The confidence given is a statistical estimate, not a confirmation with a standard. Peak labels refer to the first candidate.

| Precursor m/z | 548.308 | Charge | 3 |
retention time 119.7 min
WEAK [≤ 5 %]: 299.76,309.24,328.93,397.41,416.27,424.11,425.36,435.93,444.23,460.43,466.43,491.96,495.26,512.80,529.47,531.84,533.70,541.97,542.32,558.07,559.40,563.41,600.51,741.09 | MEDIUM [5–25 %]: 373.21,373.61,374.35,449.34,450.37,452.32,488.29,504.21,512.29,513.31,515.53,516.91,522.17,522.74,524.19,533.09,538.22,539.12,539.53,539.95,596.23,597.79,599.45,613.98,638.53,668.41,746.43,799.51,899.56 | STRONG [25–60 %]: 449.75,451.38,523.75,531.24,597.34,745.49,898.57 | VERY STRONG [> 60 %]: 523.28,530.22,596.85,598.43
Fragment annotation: 451.38 -> y_1 +K[TMTpro], 598.43 -> y_2 +F, 745.49 -> y_3 +F, 373.21 -> y_3^2, 488.29 -> y_5^2 +MV, 597.34 -> b_2 +[TMTpro]-EY, 668.41 -> b_3 +A, 799.51 -> b_4 +M, 898.57 -> b_5 +V, 449.75 -> b_5^2, 523.28 -> b_6^2 +F, 596.85 -> b_7^2 +F, 452.32 -> y_1 iso1, 599.45 -> y_2 iso1, 746.43 -> y_3 iso1, 899.56 -> b_5 iso1
Proposed sequence: [TMTpro]-EYAMVFFK[TMTpro]
Match probability: 99%
Modified residues: a TMTpro tag on the N-terminus and a TMTpro tag on K8 | Molecular formula: C67[13C]14H121N11[15N]4O18S | Bond coverage: 6 of 7 | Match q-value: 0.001 | Protein: Lipocalin 2 (LCN2, H9H4D4) | Protein's organism: Macaca mulatta | Neutral mass: 1641.902 Da | Order taken from the database: E1-Y2

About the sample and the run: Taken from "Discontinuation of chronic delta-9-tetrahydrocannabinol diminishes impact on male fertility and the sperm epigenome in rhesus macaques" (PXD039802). This one is from Macaca mulatta. Sample conditions: run type: fraction series; material: seminal fluid; mixed conditions: pre-THC, moderate THC, heavy THC and post-discontinuation samples plus pooled reference. Cleavage enzyme: trypsin. Source instrument: Orbitrap Fusion. Low-resolution MS/MS; allow 0.5 m/z on fragment masses.